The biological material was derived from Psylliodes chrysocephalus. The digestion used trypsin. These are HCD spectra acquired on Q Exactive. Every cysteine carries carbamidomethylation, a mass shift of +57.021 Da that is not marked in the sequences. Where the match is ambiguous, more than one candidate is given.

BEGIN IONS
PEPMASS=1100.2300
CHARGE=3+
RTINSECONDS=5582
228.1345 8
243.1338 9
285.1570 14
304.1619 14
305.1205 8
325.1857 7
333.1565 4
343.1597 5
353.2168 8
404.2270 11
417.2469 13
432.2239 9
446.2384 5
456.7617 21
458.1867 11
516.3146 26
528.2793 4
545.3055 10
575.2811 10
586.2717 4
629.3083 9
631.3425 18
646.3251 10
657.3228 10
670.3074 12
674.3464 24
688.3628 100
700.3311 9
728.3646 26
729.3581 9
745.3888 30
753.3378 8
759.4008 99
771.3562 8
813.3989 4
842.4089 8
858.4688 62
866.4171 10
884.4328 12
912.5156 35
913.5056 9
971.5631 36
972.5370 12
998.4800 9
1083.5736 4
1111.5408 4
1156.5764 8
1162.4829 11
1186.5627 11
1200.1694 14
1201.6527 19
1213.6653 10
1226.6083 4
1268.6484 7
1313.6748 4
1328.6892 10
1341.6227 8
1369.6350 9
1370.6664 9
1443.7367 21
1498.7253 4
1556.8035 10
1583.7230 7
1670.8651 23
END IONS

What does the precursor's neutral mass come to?
First m/z − 1.00728, then × 3: 3297.668 Da.

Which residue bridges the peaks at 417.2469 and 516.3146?
Delta = 99.0677; match: valine (V) (residue mass 99.0684).

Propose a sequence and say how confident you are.
1. VANFLEAPTNELDTINLDDLELVAGDVLER (99%)

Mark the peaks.
228.1345 int. IN
243.1338 int. LE
285.1570 b3
304.1619 y2
333.1565 int. ANF
343.1597 int. NLD
404.2270 a4
417.2469 y3
432.2239 b4
446.2384 int. ANFL
458.1867 int. NLDD
516.3146 y4
528.2793 b5-NH3
545.3055 b5
631.3425 y5
657.3228 b6-NH3
670.3074 int. PTNELD
674.3464 b6
688.3628 y6
728.3646 b7-NH3
745.3888 b7
759.4008 y7
858.4688 y8
971.5631 y9
1083.5736 y10-NH3
1186.5627 b11
1213.6653 y11
1268.6484 y23-H2O++
1328.6892 y12
1443.7367 y13
1498.7253 b14-NH3
1556.8035 y14
1670.8651 y15

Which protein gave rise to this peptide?
ACB domain-containing protein (PSYICH_LOCUS14222, A0A9P0GFW9), residues 96 to 125.